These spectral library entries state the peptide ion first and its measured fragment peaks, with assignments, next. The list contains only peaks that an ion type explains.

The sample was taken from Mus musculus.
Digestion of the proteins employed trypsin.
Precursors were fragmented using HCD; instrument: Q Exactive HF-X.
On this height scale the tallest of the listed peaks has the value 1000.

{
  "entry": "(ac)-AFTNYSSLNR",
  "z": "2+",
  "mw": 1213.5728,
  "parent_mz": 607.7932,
  "peakList": {"86.097": [650, "imm L/I"], "87.056": [30, "imm N"], "120.081": [1000, "imm F"], "136.076": [181, "imm Y"], "175.119": [167, "y1"], "201.124": [84, "SL internal"], "216.098": [60, "TN internal"], "261.123": [146, "b2"], "344.160": [85, "b3-H2O"], "362.171": [42, "b3"], "402.247": [29, "y3"], "489.278": [83, "y4"], "576.310": [230, "y5"], "739.373": [159, "y6"], "836.385": [46, "y7-NH3"], "853.415": [172, "y7"], "937.434": [47, "y8-NH3"], "954.461": [108, "y8"]}
}
Confidence in the match: secure

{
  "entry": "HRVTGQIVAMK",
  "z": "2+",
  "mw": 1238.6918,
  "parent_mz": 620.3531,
  "peakList": {"86.097": [408, "imm L/I"], "110.072": [430, "imm H"], "129.102": [699, "y1-H2O"], "130.086": [399, "y1-NH3"], "147.113": [1000, "y1"], "278.153": [744, "y2"], "340.185": [386, "b6++"], "349.190": [665, "y3"], "396.727": [910, "b7++"], "446.262": [756, "b8++"], "448.261": [197, "y4"], "481.780": [747, "b9++"], "679.364": [329, "b6"], "792.449": [416, "b7"], "863.522": [197, "a8"], "891.516": [365, "b8"], "934.560": [207, "a9"], "946.538": [90, "y9"], "962.556": [595, "b9"], "1065.595": [128, "a10"], "1093.590": [247, "b10"]}
}
Confidence in the match: secure

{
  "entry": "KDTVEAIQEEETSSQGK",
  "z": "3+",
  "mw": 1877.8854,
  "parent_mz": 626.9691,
  "peakList": {"147.113": [328, "y1"], "419.226": [347, "y4"], "506.255": [454, "y5"], "573.286": [270, "b5"], "607.303": [540, "y6"], "644.326": [1000, "b6"], "736.347": [460, "y7"], "757.408": [588, "b7"], "865.392": [454, "y8"], "994.430": [422, "y9"]}
}
Confidence in the match: secure